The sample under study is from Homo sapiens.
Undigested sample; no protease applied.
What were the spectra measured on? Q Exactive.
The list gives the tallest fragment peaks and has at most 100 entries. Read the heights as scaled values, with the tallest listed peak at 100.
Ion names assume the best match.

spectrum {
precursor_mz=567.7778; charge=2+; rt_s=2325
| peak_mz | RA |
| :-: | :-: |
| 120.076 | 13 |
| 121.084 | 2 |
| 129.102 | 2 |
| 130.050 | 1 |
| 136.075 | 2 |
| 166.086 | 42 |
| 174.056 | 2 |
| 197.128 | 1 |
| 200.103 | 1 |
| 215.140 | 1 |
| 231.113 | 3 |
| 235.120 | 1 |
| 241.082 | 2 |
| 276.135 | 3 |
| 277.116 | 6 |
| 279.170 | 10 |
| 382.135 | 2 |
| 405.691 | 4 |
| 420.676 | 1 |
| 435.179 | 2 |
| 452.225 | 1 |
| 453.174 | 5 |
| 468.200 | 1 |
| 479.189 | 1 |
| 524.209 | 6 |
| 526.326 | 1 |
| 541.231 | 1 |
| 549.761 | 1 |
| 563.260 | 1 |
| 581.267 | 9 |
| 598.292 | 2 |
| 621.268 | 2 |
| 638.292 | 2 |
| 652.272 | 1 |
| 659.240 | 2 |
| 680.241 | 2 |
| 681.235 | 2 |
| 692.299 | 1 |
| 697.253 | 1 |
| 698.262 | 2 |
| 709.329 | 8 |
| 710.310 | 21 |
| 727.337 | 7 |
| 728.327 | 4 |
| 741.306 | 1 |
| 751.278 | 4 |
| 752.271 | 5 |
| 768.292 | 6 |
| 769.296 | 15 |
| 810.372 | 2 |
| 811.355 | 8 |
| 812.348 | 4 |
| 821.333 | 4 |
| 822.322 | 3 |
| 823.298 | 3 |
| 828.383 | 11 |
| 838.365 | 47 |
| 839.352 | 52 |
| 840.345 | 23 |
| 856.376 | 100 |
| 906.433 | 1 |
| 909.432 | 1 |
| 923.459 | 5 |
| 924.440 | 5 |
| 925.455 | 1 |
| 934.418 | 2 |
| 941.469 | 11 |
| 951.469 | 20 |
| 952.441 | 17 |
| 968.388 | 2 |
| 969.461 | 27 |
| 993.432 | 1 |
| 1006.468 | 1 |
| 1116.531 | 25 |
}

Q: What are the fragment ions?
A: 166.086 [y1]; 279.170 [y2]; 909.432 [y7]; 598.292 [b5]; 727.337 [b6]; 856.376 [b7]; 969.461 [b8]; 452.225 [b4-NH3]; 581.267 [b5-NH3]; 709.329 [b6-H2O]; 710.310 [b6-NH3]; 838.365 [b7-H2O]; 839.352 [b7-NH3]; 952.441 [b8-NH3]; 828.383 [a7]; 941.469 [a8]

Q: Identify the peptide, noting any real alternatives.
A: QPRSEEELF
Reliability: almost certain